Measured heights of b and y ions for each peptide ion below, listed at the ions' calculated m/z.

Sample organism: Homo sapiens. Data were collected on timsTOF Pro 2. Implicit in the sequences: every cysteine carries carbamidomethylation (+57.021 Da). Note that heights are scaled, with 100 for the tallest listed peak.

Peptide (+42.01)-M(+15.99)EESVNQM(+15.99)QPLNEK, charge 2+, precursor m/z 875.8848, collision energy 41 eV
276.155	38	y2
319.096	40	b2
390.198	38	y3
448.138	48	b3
535.170	78	b4
600.335	100	y5
634.239	39	b5
728.394	10	y6
748.282	32	b6
875.429	45	y7
876.340	27	b7
1023.376	27	b8
1117.531	50	y9
1151.434	30	b9
1216.599	35	y10
1303.631	13	y11

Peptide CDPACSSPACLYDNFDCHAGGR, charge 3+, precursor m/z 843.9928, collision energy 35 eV
276.065	77	b2
373.118	45	b3
444.155	77	b4
460.196	44	y8++
497.258	49	y5
517.217	53	y9++
604.185	40	b5
657.289	43	y6
691.217	41	b6
778.249	39	b7
792.820	26	y13++
876.865	100	y15++
920.380	26	y16++
963.897	54	y17++
1033.427	17	y9
1043.912	50	y18++
1079.430	64	y19++
1127.957	35	y20++
1148.454	25	y10
1219.454	33	b11
1311.517	47	y11

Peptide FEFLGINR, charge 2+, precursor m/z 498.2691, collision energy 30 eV
277.118	34	b2
289.162	21	y2
402.246	18	y3
424.187	30	b3
459.267	100	y4
572.352	60	y5
719.420	42	y6
848.462	27	y7

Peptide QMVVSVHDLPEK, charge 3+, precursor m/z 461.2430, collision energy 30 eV
260.106	85	b2
373.208	71	y3
458.243	42	b4
462.743	76	y8++
486.292	59	y4
512.277	66	y9++
601.319	58	y5
738.378	78	y6
837.446	98	y7
924.479	100	y8
1023.547	42	y9

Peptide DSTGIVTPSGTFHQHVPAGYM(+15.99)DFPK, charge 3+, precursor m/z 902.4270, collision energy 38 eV
474.219	73	b5
573.288	55	b6
674.336	82	b7
1016.473	84	y18++
1016.490	87	b11
1066.997	100	y19++
1116.531	37	y20++

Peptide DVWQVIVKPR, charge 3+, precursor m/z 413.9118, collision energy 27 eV
272.172	24	y2
400.267	16	y3
420.277	27	y7++
499.335	22	y4
529.241	9	b4
612.419	100	y5
711.488	56	y6
839.546	17	y7

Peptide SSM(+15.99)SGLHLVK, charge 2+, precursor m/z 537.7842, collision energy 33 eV
246.181	93	y2
322.107	35	b3
359.265	94	y3
409.139	78	b4
496.324	91	y4
609.408	100	y5
666.430	98	y6
716.303	94	b7
753.462	59	y7
829.387	70	b8
900.497	66	y8
928.456	77	b9

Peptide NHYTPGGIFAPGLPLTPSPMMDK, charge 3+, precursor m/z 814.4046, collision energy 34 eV
558.775	94	y10++
606.793	38	b12++
692.354	84	y13++
801.407	80	y15++
818.928	58	b16++
906.406	15	y8
987.468	72	b9
1058.505	23	b10
1116.543	40	y10
1155.558	100	b11
1325.664	38	b13

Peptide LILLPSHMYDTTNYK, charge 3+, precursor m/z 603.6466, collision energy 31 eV
310.176	96	y2
534.799	88	b9++
586.756	84	y9++
626.314	54	y5
630.272	76	y10++
678.798	66	y11++
735.340	100	y12++
741.341	37	y6
791.882	49	y13++
848.424	40	y14++
904.405	51	y7
1035.445	13	y8

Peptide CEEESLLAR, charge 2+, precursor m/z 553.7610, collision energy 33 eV
290.081	87	b2
359.240	98	y3
419.123	31	b3
472.324	58	y4
548.166	28	b4
559.356	41	y5
688.399	92	y6
748.282	50	b6
817.441	100	y7
946.484	41	y8

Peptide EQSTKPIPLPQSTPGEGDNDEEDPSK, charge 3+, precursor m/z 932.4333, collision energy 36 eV
234.145	75	y2
331.198	76	y3
446.225	66	y4
610.338	74	b11++
694.776	78	y13++
704.378	89	b13++
745.300	73	y14++
784.420	39	b7
788.816	95	y15++
819.337	43	y7
901.372	100	y17++
931.960	6	b18++
994.557	49	b9
1105.428	49	y10
1269.596	44	y24++
1388.545	36	y13
1407.748	35	b13

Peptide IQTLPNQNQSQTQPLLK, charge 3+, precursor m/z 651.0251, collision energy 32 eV
242.150	25	b2
260.197	16	y2
343.198	56	b3
373.281	13	y3
414.253	12	y7++
456.282	42	b4
457.769	5	y8++
470.334	100	y4
521.798	13	y9++
553.334	17	b5
578.820	14	y10++
598.392	11	y5
642.849	8	y11++
667.377	8	b6
699.440	61	y6
699.870	9	y12++
748.397	49	y13++
795.436	19	b7
804.939	12	y14++
827.499	47	y7
855.463	14	y15++
909.479	6	b8
914.531	67	y8
919.492	3	y16++
1037.537	3	b9
1042.589	28	y9
1124.569	5	b10
1156.632	19	y10
1252.628	5	b11
1284.691	3	y11
1353.676	5	b12
1398.734	4	y12
1481.734	4	b13

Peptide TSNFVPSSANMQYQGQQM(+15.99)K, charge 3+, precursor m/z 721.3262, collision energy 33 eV
294.148	85	y2
303.130	47	b3
422.207	62	y3
450.198	75	b4
549.267	74	b5
550.265	44	y4
607.287	63	y5
646.320	69	b6
735.345	40	y6
807.356	100	y14++
898.409	28	y7
1005.464	12	b10
1026.467	41	y8
1136.504	53	b11
1264.563	34	b12